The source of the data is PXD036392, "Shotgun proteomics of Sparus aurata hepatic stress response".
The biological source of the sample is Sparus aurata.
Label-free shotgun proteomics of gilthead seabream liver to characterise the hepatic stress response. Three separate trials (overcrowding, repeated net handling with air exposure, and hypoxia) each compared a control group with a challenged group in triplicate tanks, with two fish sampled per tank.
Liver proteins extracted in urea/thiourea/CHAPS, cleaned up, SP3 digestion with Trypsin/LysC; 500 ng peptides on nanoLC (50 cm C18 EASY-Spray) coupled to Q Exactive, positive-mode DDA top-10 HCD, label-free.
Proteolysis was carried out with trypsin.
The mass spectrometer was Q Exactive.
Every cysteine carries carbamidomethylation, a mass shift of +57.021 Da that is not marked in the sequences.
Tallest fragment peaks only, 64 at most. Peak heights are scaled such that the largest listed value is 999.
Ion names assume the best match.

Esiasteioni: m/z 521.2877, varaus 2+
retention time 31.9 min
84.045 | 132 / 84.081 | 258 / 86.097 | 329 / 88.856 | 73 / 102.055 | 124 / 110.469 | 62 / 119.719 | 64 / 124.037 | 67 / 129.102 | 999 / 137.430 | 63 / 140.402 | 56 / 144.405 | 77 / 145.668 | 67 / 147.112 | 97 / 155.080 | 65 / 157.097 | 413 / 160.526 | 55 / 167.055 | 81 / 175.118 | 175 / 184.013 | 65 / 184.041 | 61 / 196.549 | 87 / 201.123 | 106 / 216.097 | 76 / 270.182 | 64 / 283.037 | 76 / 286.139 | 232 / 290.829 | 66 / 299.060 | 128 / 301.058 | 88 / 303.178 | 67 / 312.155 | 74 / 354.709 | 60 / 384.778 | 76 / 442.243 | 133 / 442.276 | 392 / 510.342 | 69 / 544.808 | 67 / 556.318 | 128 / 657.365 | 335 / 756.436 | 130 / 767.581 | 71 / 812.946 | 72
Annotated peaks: {"y1": 175.118, "y4": 442.276, "y5": 556.318, "y6": 657.365, "y7": 756.436, "b2": 157.097, "b3": 286.139, "a2": 129.102, "VT internal": 201.123, "TN internal": 216.097, "Imm-E-18": 84.045, "Imm-E": 102.055}
Top hit: GVEVTNPAVR
ID confidence: near certain, 99%
Elemental formula: C44H76N14O15; Calculated monoisotopic mass: 1040.5615 Da; Mass error: -0.6 ppm; Share of listed intensity explained: 54%; Cleavages seen: 6 of 9; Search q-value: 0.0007; Precursor neutral mass: 1040.561 Da; Residues the ladder does not order: G1-V2, P7-V9